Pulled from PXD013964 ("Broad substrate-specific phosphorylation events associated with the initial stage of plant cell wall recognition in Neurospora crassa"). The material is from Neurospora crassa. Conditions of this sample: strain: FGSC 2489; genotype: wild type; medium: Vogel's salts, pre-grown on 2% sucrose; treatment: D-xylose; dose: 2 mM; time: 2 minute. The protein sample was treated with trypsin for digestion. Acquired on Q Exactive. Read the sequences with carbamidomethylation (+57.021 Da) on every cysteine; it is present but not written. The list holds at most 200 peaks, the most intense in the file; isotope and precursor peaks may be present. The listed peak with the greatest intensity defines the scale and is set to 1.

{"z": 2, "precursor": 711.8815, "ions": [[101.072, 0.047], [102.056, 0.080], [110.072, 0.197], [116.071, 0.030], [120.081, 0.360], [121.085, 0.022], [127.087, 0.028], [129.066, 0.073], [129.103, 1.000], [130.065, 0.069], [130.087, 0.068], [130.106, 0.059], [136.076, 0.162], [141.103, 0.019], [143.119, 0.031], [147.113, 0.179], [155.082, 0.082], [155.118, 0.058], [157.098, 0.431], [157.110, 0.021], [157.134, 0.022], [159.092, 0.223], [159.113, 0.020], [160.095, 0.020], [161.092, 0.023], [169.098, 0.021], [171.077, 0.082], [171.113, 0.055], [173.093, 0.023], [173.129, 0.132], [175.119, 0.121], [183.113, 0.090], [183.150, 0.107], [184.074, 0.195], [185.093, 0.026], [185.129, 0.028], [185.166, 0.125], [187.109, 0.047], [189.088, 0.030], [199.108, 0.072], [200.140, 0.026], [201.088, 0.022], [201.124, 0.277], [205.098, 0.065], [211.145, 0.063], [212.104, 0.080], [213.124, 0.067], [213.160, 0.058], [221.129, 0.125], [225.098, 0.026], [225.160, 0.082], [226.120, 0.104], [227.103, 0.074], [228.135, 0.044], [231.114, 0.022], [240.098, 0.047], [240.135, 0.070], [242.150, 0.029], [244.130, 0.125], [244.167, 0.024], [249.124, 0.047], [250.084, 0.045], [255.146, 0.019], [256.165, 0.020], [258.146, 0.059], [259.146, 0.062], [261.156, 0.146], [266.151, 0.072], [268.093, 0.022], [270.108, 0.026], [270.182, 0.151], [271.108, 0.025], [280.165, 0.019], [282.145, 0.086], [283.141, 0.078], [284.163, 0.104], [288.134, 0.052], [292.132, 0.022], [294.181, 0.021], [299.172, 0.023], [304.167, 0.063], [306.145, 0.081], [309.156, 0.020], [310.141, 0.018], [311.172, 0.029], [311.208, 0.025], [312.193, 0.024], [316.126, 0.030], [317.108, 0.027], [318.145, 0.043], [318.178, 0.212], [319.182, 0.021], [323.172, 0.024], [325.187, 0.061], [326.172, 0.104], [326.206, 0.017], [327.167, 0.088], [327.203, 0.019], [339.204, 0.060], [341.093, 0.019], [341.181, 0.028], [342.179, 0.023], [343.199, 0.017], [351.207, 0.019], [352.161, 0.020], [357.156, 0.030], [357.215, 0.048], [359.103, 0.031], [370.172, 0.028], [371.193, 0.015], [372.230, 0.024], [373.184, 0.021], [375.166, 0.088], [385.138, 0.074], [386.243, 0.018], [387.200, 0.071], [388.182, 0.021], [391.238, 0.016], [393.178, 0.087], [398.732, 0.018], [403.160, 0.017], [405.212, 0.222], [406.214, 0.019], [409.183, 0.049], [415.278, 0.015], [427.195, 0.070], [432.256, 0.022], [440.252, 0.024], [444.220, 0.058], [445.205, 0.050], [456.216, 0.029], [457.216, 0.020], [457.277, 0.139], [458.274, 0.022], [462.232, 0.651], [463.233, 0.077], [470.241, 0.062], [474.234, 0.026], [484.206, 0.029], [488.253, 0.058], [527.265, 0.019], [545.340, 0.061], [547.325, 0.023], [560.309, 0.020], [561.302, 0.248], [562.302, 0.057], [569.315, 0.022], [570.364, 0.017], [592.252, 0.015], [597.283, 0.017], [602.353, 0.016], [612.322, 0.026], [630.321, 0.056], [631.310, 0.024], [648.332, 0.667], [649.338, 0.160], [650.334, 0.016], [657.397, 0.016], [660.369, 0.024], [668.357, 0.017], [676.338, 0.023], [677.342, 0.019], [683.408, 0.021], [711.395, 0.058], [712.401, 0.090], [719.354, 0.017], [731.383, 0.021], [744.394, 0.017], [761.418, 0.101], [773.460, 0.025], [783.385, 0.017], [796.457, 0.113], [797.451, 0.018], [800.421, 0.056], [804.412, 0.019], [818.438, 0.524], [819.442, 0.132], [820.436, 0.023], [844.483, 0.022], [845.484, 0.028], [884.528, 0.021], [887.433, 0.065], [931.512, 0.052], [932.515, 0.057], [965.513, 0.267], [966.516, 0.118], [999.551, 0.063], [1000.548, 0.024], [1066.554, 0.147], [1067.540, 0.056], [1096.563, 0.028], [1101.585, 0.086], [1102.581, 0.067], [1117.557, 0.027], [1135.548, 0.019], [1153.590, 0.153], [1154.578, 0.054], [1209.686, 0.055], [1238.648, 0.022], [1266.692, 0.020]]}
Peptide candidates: {"GVLSTFGISVGSGNK": "99%"}
PTMs: none | Intensity explained: 58% | Bonds covered: 13 of 14 | Precursor neutral mass: 1421.748 Da | Residues the ladder does not order: G1-V2
Peak identities: 120.081 immonium F, 121.085 immonium F+i, 129.103 a2, 130.087 y1-NH3, 130.106 a2+i, 143.119 internal-GI-CO, 147.113 y1, 157.098 b2, 159.113 internal-SV-CO, 161.092 internal-ST-CO, 169.098 internal-SV-H2O, 171.077 internal-ST-H2O, 171.113 internal-GI, 173.129 internal-LS-CO, 183.113 internal-LS-H2O, 185.166 internal-VL-CO, 187.109 internal-SV, 189.088 internal-ST, 201.124 internal-LS, 205.098 internal-FG, 213.160 internal-VL, 221.129 internal-TF-CO, 231.114 internal-TF-H2O, 240.135 internal-GIS-H2O, 244.130 y2-NH3, 249.124 internal-TF, 258.146 internal-GIS, 261.156 y2, 270.182 b3, 288.134 internal-TFG-H2O, 306.145 internal-TFG, 316.126 internal-GSGN, 318.178 y3, 319.182 y3+i, 339.204 b4-H2O, 357.215 b4, 387.200 y4-H2O, 388.182 y4-NH3, 393.178 internal-STFG, 405.212 y4, 406.214 y4+i, 440.252 b5-H2O, 444.220 y5-H2O, 445.205 y5-NH3, 462.232 y5, 463.233 y5+i, 561.302 y6, 562.302 y6+i, 630.321 y7-H2O, 631.310 y7-NH3, 648.332 y7, 649.338 y7+i, 744.394 y8-NH3, 761.418 y8, 800.421 y9-H2O, 818.438 y9, 819.442 y9+i, 965.513 y10, 966.516 y10+i, 1066.554 y11, 1153.590 y12